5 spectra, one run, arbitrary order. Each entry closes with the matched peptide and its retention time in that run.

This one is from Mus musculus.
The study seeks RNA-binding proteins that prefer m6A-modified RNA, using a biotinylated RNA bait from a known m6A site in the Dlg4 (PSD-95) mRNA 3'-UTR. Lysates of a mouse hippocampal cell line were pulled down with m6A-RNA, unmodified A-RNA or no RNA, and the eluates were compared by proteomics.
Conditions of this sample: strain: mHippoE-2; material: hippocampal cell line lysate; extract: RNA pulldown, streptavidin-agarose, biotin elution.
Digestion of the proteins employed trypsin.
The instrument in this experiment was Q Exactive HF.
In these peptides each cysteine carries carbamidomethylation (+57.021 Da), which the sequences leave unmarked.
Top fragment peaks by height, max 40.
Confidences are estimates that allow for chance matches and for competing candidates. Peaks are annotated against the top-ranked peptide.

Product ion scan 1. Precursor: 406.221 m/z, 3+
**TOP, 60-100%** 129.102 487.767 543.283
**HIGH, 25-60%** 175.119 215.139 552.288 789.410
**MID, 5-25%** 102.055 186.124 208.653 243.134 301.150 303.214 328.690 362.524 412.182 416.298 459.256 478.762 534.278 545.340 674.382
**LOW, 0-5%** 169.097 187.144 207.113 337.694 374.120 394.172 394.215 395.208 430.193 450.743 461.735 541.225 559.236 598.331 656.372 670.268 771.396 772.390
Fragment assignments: 175.119 = y1+; 303.214 = y2+; 416.298 = y3+; 208.653 = y3++; 545.340 = y4+; 674.382 = y5+; 337.694 = y5++; 789.410 = y6+; 395.208 = y6++; 459.256 = y7++; 487.767 = y8++; 552.288 = y9++; 243.134 = b2+; 543.283 = b5+; 656.372 = y5-H2O+; 328.690 = y5-H2O++; 771.396 = y6-H2O+; 772.390 = y6-NH3+; 450.743 = y7-NH3++; 478.762 = y8-H2O++; 215.139 = a2+; 186.124 = internal GK; 301.150 = internal GKD; 374.120 = internal DEE; 430.193 = internal EGKD; 102.055 = imm E
Peptide: IEGKDEEIKR
Confidence: 0.99
Recorded at 26.7 min

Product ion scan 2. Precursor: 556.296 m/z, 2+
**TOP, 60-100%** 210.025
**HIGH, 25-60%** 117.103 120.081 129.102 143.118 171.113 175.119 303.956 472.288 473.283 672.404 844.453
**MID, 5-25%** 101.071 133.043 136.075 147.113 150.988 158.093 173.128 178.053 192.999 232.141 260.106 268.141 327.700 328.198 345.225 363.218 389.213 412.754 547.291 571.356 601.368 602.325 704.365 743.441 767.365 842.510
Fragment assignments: 175.119 = y1+; 232.141 = y2+; 345.225 = y3+; 473.283 = y4+; 602.325 = y5+; 844.453 = y7+; 268.141 = b2+; 767.365 = b6+; 158.093 = y1-NH3+; 328.198 = y3-NH3+; 547.291 = precursor-H2O++; 101.071 = imm Q
Peptide: [-17.0265]-QRELEQLGR
Confidence: 0.99
Recorded at 47.6 min

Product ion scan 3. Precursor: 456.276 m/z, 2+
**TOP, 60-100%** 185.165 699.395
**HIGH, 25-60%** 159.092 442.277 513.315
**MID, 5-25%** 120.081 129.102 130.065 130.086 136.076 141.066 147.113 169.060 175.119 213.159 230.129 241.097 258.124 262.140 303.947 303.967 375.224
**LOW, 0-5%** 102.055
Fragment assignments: 175.119 = y1+; 442.277 = y4+; 513.315 = y5+; 699.395 = y6+; 213.159 = b2+; 185.165 = a2+; 230.129 = internal WA-CO; 258.124 = internal WA; 159.092 = imm W
Peptide: VIWAPLGR
Confidence: 0.98
Recorded at 68.2 min

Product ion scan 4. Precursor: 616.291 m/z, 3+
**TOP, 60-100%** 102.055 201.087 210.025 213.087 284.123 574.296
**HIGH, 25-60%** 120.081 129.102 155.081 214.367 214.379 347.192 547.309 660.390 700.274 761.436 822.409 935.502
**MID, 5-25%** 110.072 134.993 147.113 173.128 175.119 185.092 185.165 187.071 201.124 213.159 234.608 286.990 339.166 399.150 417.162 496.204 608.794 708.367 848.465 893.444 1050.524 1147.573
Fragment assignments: 147.113 = y1+; 347.192 = y3+; 547.309 = y5+; 660.390 = y6+; 761.436 = y7+; 848.465 = y8+; 935.502 = y9+; 1050.524 = y10+; 1147.573 = y11+; 574.296 = y11++; 417.162 = b4+; 700.274 = b7+; 129.102 = y1-H2O+; 399.150 = b4-H2O+; 496.204 = b5-H2O+; 102.055 = a1+; 284.123 = internal EPG
Peptide: ESAEPGEPDSSTLSLAEK
Confidence: 0.99
Recorded at 51.7 min

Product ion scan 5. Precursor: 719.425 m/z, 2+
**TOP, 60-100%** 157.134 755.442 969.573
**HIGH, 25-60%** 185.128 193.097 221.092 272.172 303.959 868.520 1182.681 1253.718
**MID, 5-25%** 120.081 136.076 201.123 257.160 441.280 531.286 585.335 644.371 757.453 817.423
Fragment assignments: 272.172 = y2+; 585.335 = y5+; 755.442 = y7+; 868.520 = y8+; 969.573 = y9+; 1182.681 = y12+; 1253.718 = y13+; 185.128 = b2+; 157.134 = a2+; 201.123 = internal VT
Peptide: ALAGGVTLGLAIEPR
Confidence: 0.99
Recorded at 78.6 min